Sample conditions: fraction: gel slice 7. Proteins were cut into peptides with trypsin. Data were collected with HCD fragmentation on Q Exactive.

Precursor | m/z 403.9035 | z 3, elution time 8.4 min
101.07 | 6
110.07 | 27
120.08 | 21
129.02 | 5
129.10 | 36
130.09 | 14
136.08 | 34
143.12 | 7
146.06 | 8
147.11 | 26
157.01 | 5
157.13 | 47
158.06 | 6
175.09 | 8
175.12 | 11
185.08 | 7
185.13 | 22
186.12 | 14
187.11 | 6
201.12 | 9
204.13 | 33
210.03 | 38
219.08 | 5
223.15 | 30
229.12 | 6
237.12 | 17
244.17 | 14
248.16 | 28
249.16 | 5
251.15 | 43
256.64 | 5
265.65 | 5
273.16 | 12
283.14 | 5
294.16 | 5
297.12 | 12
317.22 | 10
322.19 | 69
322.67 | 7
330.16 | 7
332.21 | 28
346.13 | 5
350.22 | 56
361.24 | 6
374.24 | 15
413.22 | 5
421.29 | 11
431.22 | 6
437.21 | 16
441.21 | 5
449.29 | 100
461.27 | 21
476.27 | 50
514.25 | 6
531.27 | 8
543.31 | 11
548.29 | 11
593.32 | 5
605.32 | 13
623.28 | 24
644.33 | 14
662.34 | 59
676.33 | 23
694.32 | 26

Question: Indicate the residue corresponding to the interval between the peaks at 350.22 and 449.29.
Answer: Gap 99.07: valine (V), residue mass 99.07.

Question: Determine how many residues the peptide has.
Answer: Residues: 13.

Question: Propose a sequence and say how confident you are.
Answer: HIVVVGGSSGIGK
Assignment confidence: 0.99
Competing matches: nothing close

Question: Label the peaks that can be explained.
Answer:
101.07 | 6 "?"
110.07 | 27 "imm(H)"
120.08 | 21 "?"
129.02 | 5 "?"
129.10 | 36 "y1-H2O"
130.09 | 14 "y1-NH3"
136.08 | 34 "?"
143.12 | 7 "?"
146.06 | 8 "?"
147.11 | 26 "y1"
157.01 | 5 "?"
157.13 | 47 "?"
158.06 | 6 "?"
175.09 | 8 "?"
175.12 | 11 "?"
185.08 | 7 "?"
185.13 | 22 "?"
186.12 | 14 "y2-H2O"
187.11 | 6 "y2-NH3"
201.12 | 9 "?"
204.13 | 33 "y2"
210.03 | 38 "?"
219.08 | 5 "?"
223.15 | 30 "a2"
229.12 | 6 "?"
237.12 | 17 "?"
244.17 | 14 "?"
248.16 | 28 "?"
249.16 | 5 "?"
251.15 | 43 "b2"
256.64 | 5 "?"
265.65 | 5 "y6-H2O++"
273.16 | 12 "?"
283.14 | 5 "?"
294.16 | 5 "y7-H2O++"
297.12 | 12 "?"
317.22 | 10 "y3"
322.19 | 69 "?"
322.67 | 7 "y8-H2O++"
330.16 | 7 "?"
332.21 | 28 "b3-H2O"
346.13 | 5 "?"
350.22 | 56 "b3"
361.24 | 6 "?"
374.24 | 15 "y4"
413.22 | 5 "?"
421.29 | 11 "a4"
431.22 | 6 "?"
437.21 | 16 "?"
441.21 | 5 "?"
449.29 | 100 "b4"
461.27 | 21 "y5"
476.27 | 50 "?"
514.25 | 6 "?"
531.27 | 8 "y6-NH3"
543.31 | 11 "?"
548.29 | 11 "?"
593.32 | 5 "?"
605.32 | 13 "y7"
623.28 | 24 "?"
644.33 | 14 "y8-H2O"
662.34 | 59 "y8"
676.33 | 23 "?"
694.32 | 26 "?"

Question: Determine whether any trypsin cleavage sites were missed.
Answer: Zero missed sites.

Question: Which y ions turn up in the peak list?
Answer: y1, y2, y3, y4, y5, y7 and y8.